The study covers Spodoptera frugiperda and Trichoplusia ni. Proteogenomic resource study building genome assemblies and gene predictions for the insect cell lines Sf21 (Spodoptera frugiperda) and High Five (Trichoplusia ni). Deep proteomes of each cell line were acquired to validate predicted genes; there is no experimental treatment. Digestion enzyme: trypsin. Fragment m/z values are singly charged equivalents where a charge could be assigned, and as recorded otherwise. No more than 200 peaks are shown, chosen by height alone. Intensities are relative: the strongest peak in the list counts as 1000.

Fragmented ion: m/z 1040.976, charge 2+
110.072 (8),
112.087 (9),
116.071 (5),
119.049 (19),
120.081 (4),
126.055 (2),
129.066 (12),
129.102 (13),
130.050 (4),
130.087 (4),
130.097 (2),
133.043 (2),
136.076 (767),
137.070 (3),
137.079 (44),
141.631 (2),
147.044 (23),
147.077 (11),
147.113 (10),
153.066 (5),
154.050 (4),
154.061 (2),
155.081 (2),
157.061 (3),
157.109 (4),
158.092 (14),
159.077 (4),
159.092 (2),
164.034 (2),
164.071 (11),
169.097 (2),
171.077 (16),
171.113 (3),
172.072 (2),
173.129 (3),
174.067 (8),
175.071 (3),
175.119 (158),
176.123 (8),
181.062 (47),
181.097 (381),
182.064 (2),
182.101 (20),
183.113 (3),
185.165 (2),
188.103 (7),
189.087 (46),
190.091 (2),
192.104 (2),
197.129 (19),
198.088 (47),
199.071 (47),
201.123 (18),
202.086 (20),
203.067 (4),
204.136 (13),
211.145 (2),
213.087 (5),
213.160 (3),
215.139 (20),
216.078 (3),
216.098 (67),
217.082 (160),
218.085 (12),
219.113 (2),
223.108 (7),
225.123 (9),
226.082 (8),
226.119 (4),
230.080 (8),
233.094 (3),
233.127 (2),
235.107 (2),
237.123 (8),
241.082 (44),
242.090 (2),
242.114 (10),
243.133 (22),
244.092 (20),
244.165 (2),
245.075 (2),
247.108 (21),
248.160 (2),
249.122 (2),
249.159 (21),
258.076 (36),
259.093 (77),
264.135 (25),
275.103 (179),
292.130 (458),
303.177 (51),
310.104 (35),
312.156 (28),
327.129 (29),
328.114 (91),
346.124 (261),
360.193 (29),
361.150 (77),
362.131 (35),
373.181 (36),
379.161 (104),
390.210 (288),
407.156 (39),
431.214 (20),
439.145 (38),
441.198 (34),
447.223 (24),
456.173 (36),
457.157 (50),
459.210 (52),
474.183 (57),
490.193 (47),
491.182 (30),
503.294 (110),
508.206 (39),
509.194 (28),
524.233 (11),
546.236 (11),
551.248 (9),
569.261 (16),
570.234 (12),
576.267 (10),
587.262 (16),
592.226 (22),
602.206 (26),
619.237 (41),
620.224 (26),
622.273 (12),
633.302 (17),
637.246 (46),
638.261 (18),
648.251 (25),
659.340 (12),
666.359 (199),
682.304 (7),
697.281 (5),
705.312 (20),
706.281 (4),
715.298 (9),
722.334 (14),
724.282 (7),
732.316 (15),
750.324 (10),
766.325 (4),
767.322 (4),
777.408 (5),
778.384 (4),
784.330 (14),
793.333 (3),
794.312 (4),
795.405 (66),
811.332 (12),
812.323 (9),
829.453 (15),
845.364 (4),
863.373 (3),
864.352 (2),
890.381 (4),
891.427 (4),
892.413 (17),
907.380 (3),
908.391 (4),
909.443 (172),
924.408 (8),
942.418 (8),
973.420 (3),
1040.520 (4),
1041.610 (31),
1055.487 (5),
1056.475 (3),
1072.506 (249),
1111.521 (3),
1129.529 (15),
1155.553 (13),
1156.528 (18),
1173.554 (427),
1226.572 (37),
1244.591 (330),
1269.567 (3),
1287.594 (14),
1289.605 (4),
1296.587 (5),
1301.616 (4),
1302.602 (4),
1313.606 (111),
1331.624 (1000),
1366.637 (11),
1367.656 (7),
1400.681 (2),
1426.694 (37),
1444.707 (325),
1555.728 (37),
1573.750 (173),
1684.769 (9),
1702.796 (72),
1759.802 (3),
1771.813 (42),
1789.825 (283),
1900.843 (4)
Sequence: YQSEEISATYNEYISQR (0.99)
Modifications: none; Calculated monoisotopic mass: 2079.9385 Da; Explained intensity: 81%; Backbone bonds with an ion: 15 of 16; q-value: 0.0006; Protein match: SFRICE_001237 (LOC118265013, A0A2H1VSE2); Protein positions: 204-220; Protein's organism: Spodoptera frugiperda; Order not shown by the fragments: Y1-Q2
Peak identities: y1 = 175.119 | y2 = 303.177 | y3 = 390.210 | y4 = 503.294 | y5 = 666.359 | y6 = 795.405 | y7 = 909.443 | y8 = 1072.506 | y9 = 1173.554 | y10 = 1244.591 | y11 = 1331.624 | y12 = 1444.707 | y13 = 1573.750 | y14 = 1702.796 | y15 = 1789.825 | b2 = 292.130 | b3 = 379.161 | b4 = 508.206 | b5 = 637.246 | b6 = 750.324 | y1-H2O = 157.109 | y1-NH3 = 158.092 | y3-NH3 = 373.181 | y7-H2O = 891.427 | y7-NH3 = 892.413 | y8-NH3 = 1055.487 | y9-H2O = 1155.553 | y9-NH3 = 1156.528 | y10-H2O = 1226.572 | y11-H2O = 1313.606 | y12-H2O = 1426.694 | y13-H2O = 1555.728 | y14-H2O = 1684.769 | y15-H2O = 1771.813 | y16-NH3 = 1900.843 | b2-NH3 = 275.103 | b3-H2O = 361.150 | b3-NH3 = 362.131 | b4-H2O = 490.193 | b4-NH3 = 491.182 | b5-H2O = 619.237 | b5-NH3 = 620.224 | b6-H2O = 732.316 | b8-H2O = 890.381 | a2 = 264.135 | a6 = 722.334 | internal-SA = 159.077 | internal-IS-CO = 173.129 | internal-IS-H2O = 183.113 | internal-QS-CO = 188.103 | internal-SE-CO = 189.087 | internal-QS-H2O = 198.088 | internal-SE-H2O = 199.071 | internal-IS = 201.123 | internal-EI-CO = 215.139 | internal-QS = 216.098 | internal-SE = 217.082 | internal-EI-H2O = 225.123 | internal-NE-H2O = 226.082 | internal-EE-H2O = 241.082 | internal-EI = 243.133 | internal-NE = 244.092 | internal-EE = 259.093 | internal-SEE-H2O = 328.114 | internal-SEE = 346.124 | internal-YNE = 407.156 | internal-SEEI = 459.210 | internal-QSEE = 474.183 | imm(R-NH3) = 112.087 | imm(Y) = 136.076 | imm(Y) isotope = 137.079 | y1 isotope = 176.123 | internal-SE-CO isotope = 190.091 | internal-SE isotope = 218.085